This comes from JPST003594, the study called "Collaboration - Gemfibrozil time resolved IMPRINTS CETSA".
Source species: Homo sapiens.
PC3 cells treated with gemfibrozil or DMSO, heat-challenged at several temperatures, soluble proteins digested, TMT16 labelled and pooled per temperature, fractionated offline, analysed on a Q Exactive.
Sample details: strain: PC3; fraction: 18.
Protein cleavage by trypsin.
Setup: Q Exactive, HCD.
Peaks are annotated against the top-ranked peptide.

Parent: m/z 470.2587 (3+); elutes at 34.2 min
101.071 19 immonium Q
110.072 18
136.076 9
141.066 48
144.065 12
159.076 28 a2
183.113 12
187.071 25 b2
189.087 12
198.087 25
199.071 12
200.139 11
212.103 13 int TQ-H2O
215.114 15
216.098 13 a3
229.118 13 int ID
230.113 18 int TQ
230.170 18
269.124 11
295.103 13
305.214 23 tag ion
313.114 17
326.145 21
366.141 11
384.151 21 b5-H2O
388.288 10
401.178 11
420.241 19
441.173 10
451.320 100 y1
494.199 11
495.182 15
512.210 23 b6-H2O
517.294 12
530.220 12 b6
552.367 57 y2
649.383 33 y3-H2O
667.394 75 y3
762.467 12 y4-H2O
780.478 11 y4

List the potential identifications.
ADGGTQVIDTK[+304.2071]
Confidence in the match: 99%

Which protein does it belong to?
Dihydrolipoyl dehydrogenase, mitochondrial (DLD, P09622), residues 167 to 177.

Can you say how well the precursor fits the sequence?
The calculated value is m/z 470.2583, and the resulting error is +0.9 ppm.